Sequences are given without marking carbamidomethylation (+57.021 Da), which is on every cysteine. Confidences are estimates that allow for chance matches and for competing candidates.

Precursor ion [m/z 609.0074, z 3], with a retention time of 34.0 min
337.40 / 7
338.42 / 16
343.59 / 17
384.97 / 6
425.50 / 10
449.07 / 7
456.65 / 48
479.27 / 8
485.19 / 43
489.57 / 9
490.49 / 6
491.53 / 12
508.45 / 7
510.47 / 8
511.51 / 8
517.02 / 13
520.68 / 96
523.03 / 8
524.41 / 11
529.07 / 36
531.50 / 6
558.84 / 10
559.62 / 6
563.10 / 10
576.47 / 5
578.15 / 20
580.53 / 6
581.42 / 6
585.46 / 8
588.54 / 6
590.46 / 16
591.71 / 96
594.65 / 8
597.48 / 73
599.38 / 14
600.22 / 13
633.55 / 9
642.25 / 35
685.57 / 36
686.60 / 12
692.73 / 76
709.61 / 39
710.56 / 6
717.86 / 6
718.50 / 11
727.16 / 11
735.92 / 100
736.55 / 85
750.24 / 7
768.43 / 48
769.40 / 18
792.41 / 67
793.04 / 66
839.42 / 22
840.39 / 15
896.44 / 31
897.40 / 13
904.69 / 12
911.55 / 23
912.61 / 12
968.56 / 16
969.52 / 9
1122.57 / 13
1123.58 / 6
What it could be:
- QLLSTQDAGPEPVTLKK (very strong, 99%)
PTMs: none; Molecular formula: C80H137N21O27; Calculated monoisotopic mass: 1823.9993 Da; Error: +0.6 ppm; Share of listed intensity explained: 48%; Bonds covered: 11 of 16; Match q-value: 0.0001; From protein: tripeptidyl-peptidase II (CHLRE_16g675350v5, A0A2K3CVF8); Protein positions: 1029-1045; Species: Chlamydomonas reinhardtii; Neutral mass: 1824.000 Da; Residues whose order the peaks leave open: Q1-L2, P10-E11, T14-K17
Annotated peaks:
337.40 / 7 = unknown
338.42 / 16 = unknown
343.59 / 17 = unknown
384.97 / 6 = unknown
425.50 / 10 = unknown
449.07 / 7 = unknown
456.65 / 48 = y8²⁺
479.27 / 8 = unknown
485.19 / 43 = y9²⁺
489.57 / 9 = y4
490.49 / 6 = unknown
491.53 / 12 = unknown
508.45 / 7 = unknown
510.47 / 8 = unknown
511.51 / 8 = y10-H2O²⁺
517.02 / 13 = unknown
520.68 / 96 = y10²⁺
523.03 / 8 = unknown
524.41 / 11 = unknown
529.07 / 36 = y15³⁺
531.50 / 6 = unknown
558.84 / 10 = unknown
559.62 / 6 = unknown
563.10 / 10 = unknown
576.47 / 5 = unknown
578.15 / 20 = y11²⁺
580.53 / 6 = unknown
581.42 / 6 = unknown
585.46 / 8 = unknown
588.54 / 6 = y5
590.46 / 16 = unknown
591.71 / 96 = unknown
594.65 / 8 = unknown
597.48 / 73 = unknown
599.38 / 14 = unknown
600.22 / 13 = unknown
633.55 / 9 = unknown
642.25 / 35 = y12²⁺
685.57 / 36 = y6
686.60 / 12 = y6 M+1
692.73 / 76 = y13²⁺
709.61 / 39 = unknown
710.56 / 6 = unknown
717.86 / 6 = unknown
718.50 / 11 = unknown
727.16 / 11 = unknown
735.92 / 100 = y14²⁺
736.55 / 85 = unknown
750.24 / 7 = unknown
768.43 / 48 = b7-H2O
769.40 / 18 = unknown
792.41 / 67 = y15²⁺
793.04 / 66 = unknown
839.42 / 22 = unknown
840.39 / 15 = unknown
896.44 / 31 = unknown
897.40 / 13 = unknown
904.69 / 12 = unknown
911.55 / 23 = y8
912.61 / 12 = y8 M+1
968.56 / 16 = y9
969.52 / 9 = y9 M+1
1122.57 / 13 = b11-H2O
1123.58 / 6 = b11-H2O M+1

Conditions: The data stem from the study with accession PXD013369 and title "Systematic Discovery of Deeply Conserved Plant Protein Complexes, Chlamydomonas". Sample from Chlamydomonas reinhardtii. Experimental condition: run type: fraction series; material: whole cells; fraction: 50. Proteolysis was carried out with trypsin. Fragmentation by CID. Fragment masses are of low resolution, good to about 0.5 m/z.